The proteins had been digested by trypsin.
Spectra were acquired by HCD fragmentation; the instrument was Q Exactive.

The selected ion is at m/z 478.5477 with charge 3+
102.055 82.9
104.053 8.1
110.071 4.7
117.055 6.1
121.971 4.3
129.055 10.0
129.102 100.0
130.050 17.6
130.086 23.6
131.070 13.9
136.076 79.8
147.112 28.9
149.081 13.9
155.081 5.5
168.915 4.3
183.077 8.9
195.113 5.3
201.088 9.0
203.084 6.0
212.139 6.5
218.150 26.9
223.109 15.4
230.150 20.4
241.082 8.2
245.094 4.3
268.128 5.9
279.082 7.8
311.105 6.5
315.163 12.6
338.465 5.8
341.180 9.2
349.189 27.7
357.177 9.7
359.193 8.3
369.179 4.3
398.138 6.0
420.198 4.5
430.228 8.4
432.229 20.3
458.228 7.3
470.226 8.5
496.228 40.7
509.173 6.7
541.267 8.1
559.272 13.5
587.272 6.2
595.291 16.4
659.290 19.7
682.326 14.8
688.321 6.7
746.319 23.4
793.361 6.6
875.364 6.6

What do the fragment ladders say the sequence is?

The 3+ precursor ion, m/z 478.5477, has neutral mass 1432.621 Da.

Take water plus a proton (19.018) as the start and read the y series from the C-terminus:
y1 147.112: +128.094 = K
y2 218.150: +71.038 = A
y3 349.189: +131.039 = M
y4 496.228: +147.039 = M(+15.99)
y5 659.290: +163.062 = Y
y6 746.319: +87.029 = S
y7 875.364: +129.045 = E
How far from the last y ion to MH+? 558.26 = a gap (residues unknown)

From the N-terminus, the b series, with one proton (1.007) as its origin:
b2 230.150: +229.143 = a gap that could be K + T
b3 359.193: +129.043 = E
b4 430.228: +71.035 = A
b5 559.272: +129.044 = E
b6 688.321: +129.049 = E

The steps fix [229.143 Da]EAEESYM[Oxidation]MAK, where a mass stands for residues that they leave open.

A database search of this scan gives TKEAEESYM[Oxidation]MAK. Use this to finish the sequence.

The gap of 229.143 is TK, calculated 229.143.
Peptide mass: 1432.621 Da (calculated).

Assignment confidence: 0.85
Close rivals: TKEAEESYMM[Oxidation]AK - 0.10
Ions assigned, taking the likeliest candidate: 147.112 y1 +K | 218.150 y2 +A | 349.189 y3 +M | 496.228 y4 +M[Oxidation] | 659.290 y5 +Y | 746.319 y6 +S | 875.364 y7 +E | 230.150 b2 +TK | 359.193 b3 +E | 430.228 b4 +A | 559.272 b5 +E | 688.321 b6 +E | 129.102 y1-H2O | 130.086 y1-NH3 | 432.229 y4-CH4SO | 595.291 y5-CH4SO | 682.326 y6-CH4SO | 212.139 b2-H2O | 341.180 b3-H2O | 541.267 b5-H2O | 183.077 int(EA-H2O) | 201.088 int(EA) | 203.084 int(MA) | 279.082 int(M[Oxidation]M) | 311.105 int(YM[Oxidation]) | 398.138 int(SYM[Oxidation]) | 458.228 int(KEAE) | 102.055 immonium E | 104.053 immonium M | 136.076 immonium Y